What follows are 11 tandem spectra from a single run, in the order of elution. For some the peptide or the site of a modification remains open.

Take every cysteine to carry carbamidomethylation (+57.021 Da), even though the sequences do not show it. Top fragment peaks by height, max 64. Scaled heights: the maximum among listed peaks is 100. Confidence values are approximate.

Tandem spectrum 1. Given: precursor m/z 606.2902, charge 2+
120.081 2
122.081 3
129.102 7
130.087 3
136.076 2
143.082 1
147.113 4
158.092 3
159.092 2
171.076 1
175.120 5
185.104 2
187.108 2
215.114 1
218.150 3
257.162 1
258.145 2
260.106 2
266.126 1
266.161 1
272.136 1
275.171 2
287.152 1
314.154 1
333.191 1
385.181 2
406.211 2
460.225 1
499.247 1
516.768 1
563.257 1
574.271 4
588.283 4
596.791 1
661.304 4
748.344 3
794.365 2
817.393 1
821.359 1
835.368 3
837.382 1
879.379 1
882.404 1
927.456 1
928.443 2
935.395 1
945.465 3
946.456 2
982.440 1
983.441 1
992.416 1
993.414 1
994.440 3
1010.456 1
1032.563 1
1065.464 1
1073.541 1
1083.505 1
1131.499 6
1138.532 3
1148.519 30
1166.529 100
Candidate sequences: {"KEMYQNAEAK": "55%"}
Annotation: 129.102 y1-H2O | 130.087 y1-NH3 | 136.076 immonium Y | 147.113 y1 | 218.150 y2 | 258.145 b2 | 794.365 b6 | 994.440 b8 | 1065.464 b9

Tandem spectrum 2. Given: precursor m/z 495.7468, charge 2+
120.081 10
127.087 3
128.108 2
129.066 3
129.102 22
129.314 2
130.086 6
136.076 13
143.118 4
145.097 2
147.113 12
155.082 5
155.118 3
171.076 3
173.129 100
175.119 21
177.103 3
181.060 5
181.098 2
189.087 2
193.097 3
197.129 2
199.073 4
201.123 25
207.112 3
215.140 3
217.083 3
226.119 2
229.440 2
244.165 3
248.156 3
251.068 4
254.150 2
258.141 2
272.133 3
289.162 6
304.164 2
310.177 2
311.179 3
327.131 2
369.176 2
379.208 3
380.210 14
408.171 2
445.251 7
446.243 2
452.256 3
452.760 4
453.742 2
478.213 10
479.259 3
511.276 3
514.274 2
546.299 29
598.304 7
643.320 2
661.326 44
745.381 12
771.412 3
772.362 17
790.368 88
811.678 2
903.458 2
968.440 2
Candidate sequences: {"SLEDTK[Formyl]NR": "90%"}
Annotation: 173.129 a2 | 175.119 y1 | 189.087 internal DT-CO | 199.073 internal DT-H2O | 201.123 b2 | 217.083 internal DT | 272.133 y2-NH3 | 289.162 y2 | 445.251 y3 | 546.299 y4 | 643.320 y5-H2O | 661.326 y5 | 772.362 y6-H2O | 790.368 y6 | 903.458 y7

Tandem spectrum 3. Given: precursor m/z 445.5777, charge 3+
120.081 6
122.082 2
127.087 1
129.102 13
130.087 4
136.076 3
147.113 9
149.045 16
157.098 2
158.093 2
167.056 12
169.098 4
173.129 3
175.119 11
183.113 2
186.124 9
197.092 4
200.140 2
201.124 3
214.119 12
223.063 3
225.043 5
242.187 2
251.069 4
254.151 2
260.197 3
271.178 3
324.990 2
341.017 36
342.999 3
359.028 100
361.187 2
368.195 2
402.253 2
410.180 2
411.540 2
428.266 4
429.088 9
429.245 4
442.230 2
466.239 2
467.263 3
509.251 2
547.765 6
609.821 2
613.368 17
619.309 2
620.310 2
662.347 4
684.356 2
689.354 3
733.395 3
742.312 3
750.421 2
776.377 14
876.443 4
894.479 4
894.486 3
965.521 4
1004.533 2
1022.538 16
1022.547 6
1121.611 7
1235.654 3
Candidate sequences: {"VNVGAGSHPNK[Formyl]VK": "90%"}
Annotation: 129.102 y1-H2O | 130.087 y1-NH3 | 147.113 y1 | 186.124 a2 | 197.092 b2-NH3 | 214.119 b2 | 368.195 internal PNK[Formyl] | 467.263 internal PNK[Formyl]V | 609.821 y12-NH3 2+ | 613.368 y5 | 733.395 y6-NH3 | 750.421 y6 | 894.479 y8 | 965.521 y9 | 1004.533 y10-H2O | 1022.538 y10 | 1121.611 y11 | 1235.654 y12

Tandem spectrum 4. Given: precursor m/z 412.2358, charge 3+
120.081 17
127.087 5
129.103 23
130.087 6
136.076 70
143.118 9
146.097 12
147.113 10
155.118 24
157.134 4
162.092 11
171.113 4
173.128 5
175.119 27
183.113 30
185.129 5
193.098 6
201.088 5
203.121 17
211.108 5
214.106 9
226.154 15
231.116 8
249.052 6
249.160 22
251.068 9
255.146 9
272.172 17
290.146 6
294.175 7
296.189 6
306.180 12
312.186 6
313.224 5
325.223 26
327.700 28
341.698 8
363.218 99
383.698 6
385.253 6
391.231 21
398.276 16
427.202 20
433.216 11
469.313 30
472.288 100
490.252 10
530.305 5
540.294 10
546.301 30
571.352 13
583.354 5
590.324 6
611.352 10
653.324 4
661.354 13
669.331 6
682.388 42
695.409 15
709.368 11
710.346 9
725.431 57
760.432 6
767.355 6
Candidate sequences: {"K[Methyl]GLVGPELHDR": "80%"}
Annotation: 175.119 y1 | 183.113 b2-NH3 | 214.106 y3 2+ | 226.154 b5-H2O 2+ | 290.146 y2 | 313.224 b3 | 383.698 y6 2+ | 427.202 y3 | 469.313 b5 | 540.294 y4 | 669.331 y5 | 695.409 b7

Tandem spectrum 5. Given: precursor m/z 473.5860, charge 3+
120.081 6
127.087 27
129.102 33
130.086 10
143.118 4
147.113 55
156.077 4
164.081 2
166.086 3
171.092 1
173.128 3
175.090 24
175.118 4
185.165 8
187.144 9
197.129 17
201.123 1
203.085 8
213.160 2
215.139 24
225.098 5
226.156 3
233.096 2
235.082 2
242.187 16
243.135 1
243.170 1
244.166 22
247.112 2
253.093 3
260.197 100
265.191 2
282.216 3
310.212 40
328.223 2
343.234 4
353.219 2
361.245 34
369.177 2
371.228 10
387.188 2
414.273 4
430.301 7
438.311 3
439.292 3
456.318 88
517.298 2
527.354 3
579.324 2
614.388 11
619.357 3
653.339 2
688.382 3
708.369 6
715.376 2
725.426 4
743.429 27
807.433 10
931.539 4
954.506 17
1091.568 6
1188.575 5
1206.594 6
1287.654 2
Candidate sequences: {"LVS[Formyl]HFVEEFKR": "40%"}
Annotation: 120.081 immonium F | 175.118 y1 | 185.165 a2 | 213.160 b2 | 579.324 y4 | 653.339 y10 2+ | 708.369 y5 | 807.433 y6 | 954.506 y7 | 1091.568 y8 | 1188.575 y9-H2O | 1206.594 y9 | 1287.654 y10-H2O

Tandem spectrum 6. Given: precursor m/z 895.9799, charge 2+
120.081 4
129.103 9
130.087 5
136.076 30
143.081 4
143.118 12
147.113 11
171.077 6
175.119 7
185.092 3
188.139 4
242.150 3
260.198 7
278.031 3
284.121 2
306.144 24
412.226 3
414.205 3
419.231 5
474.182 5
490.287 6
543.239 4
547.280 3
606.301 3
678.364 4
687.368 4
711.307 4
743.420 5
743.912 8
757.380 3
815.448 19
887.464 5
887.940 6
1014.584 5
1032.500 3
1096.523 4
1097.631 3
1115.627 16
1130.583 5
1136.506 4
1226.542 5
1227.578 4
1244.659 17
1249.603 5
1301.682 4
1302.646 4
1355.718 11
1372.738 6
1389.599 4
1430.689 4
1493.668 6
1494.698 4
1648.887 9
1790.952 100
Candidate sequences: {"AAYLQETGK[Methyl]PLDETLK": "90%"}
Annotation: 129.103 y1-H2O | 130.087 y1-NH3 | 136.076 immonium Y | 143.081 b2 | 147.113 y1 | 242.150 internal LQ | 260.198 y2 | 306.144 b3 | 419.231 b4 | 490.287 y4 | 547.280 b5 | 678.364 y12-NH3 2+ | 743.420 y13 2+ | 757.380 b14-H2O 2+ | 815.448 y7 | 887.464 precursor-NH3 2+ | 1014.584 y9 | 1097.631 y10-H2O | 1115.627 y10 | 1244.659 y11 | 1301.682 b12 | 1355.718 y12-NH3 | 1372.738 y12 | 1430.689 b13 | 1648.887 y14 | 1790.952 precursor

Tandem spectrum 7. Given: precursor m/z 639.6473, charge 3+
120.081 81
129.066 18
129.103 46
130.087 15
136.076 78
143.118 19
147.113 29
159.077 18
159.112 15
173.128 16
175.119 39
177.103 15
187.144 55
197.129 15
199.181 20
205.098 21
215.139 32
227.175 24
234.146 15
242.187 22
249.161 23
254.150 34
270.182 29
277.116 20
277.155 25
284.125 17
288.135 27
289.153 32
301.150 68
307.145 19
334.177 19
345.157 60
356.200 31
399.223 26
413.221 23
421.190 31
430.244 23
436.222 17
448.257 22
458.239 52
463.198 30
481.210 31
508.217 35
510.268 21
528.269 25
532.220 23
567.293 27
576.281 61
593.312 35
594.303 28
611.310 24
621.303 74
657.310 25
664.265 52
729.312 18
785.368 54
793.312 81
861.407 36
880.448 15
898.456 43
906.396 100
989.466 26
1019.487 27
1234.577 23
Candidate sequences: {"K[Formyl]LEEEQIILEDQNCK": "85%"}
Annotation: 129.103 a1 | 130.087 y1-NH3 | 147.113 y1 | 242.187 a2 | 270.182 b2 | 307.145 y2 | 399.223 b3 | 421.190 y3 | 528.269 b4 | 532.220 y4-NH3 | 657.310 b5 | 664.265 y5 | 785.368 b6 | 793.312 y6 | 880.448 b7-H2O | 898.456 b7 | 906.396 y7 | 1019.487 y8

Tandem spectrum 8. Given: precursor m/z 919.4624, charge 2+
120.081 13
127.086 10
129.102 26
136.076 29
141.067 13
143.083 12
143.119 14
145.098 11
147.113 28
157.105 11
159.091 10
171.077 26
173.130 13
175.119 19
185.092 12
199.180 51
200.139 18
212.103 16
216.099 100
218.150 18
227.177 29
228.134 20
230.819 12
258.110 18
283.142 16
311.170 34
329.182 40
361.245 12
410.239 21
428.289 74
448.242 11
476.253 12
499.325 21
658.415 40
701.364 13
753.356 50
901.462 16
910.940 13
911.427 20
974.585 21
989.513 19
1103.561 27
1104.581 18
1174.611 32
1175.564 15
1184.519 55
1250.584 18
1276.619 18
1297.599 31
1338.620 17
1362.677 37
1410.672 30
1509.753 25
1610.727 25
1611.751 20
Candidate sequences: {"SQIFSTASDN[Deamidated]QPTVTIK": "55%", "SQIFSTASDNQ[Deamidated]PTVTIK": "40%"}
These differ only in where the modification sits.
Annotation, taking the likeliest candidate: 120.081 immonium F | 129.102 y1-H2O | 147.113 y1 | 216.099 b2 | 311.170 b3-H2O | 329.182 b3 | 361.245 y3 | 476.253 b4 | 658.415 y6 | 1103.561 y10 | 1362.677 y13 | 1509.753 y14

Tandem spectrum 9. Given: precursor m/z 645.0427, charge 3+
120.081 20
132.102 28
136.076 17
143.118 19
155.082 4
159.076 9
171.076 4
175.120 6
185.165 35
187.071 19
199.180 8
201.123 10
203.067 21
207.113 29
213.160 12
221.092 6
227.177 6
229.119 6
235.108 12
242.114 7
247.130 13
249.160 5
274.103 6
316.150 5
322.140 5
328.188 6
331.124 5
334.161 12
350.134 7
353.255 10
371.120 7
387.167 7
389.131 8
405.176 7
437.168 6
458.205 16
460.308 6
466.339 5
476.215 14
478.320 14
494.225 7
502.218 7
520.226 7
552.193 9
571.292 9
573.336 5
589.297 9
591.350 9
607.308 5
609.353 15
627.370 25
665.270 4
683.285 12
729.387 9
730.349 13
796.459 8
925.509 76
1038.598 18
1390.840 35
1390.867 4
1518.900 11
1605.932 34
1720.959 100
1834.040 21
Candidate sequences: {"VLDSGAPIK[Methyl]IPVGPETLGR": "85%"}
Annotation: 155.082 internal GP | 175.120 y1 | 185.165 a2 | 201.123 internal LD-CO | 203.067 internal DS | 213.160 b2 | 229.119 internal LD | 316.150 internal LDS | 328.188 b3 | 331.124 internal DSGA | 353.255 internal PIK[Methyl] | 466.339 internal PIK[Methyl]I | 729.387 y7 | 925.509 y9 | 1038.598 y10 | 1390.840 y13 | 1518.900 y15 | 1605.932 y16 | 1720.959 y17 | 1834.040 y18

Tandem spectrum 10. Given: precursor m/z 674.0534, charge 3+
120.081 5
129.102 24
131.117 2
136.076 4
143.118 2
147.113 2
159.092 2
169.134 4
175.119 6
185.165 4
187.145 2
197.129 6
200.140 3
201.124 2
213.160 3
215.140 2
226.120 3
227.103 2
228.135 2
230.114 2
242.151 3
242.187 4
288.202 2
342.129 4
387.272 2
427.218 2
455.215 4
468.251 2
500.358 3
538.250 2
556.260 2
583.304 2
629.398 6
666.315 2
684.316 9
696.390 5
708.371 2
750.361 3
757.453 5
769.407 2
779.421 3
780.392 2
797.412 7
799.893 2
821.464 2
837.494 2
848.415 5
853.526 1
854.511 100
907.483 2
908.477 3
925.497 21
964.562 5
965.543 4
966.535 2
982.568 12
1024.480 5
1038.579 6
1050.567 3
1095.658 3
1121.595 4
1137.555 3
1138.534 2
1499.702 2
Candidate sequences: {"LKPEDITQIQPQQ[Deamidated]LVLR": "95%"}
Annotation: 175.119 y1 | 185.165 internal LV-CO | 187.145 internal IT-CO | 197.129 internal IT-H2O | 213.160 internal LV | 215.140 internal IT | 226.120 internal QP | 227.103 internal PE | 230.114 internal TQ | 242.151 internal QI | 242.187 b2 | 288.202 y2 | 342.129 internal PED | 387.272 y3 | 455.215 internal PEDI | 500.358 y4 | 556.260 internal PEDIT | 583.304 b5 | 629.398 y5 | 684.316 internal PEDITQ | 696.390 b6 | 757.453 y6 | 779.421 b7-H2O | 837.494 y7-NH3 | 854.511 y7 | 907.483 b8-H2O | 908.477 b8-NH3 | 925.497 b8 | 965.543 y8-NH3 | 982.568 y8 | 1038.579 b9 | 1095.658 y9

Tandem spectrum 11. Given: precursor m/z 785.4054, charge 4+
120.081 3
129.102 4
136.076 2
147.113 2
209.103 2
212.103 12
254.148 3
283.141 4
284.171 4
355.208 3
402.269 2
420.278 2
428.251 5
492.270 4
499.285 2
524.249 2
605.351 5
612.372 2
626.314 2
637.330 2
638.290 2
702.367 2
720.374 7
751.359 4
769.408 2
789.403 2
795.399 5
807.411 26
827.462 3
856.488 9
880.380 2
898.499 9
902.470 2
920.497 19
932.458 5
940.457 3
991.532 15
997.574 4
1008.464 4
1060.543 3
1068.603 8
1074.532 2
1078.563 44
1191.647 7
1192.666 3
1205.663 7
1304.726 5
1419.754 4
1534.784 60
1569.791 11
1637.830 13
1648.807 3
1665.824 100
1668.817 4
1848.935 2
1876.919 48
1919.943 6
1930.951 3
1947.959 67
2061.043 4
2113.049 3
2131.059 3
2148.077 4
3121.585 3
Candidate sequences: unidentified

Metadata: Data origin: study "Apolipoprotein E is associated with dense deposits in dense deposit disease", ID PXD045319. Sample origin: Homo sapiens. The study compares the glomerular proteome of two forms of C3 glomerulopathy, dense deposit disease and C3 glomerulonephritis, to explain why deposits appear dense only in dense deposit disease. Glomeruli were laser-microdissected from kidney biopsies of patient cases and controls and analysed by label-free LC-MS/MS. The sample: material: laser-microdissected glomeruli (FFPE kidney biopsy). Proteins were subjected to digestion with trypsin.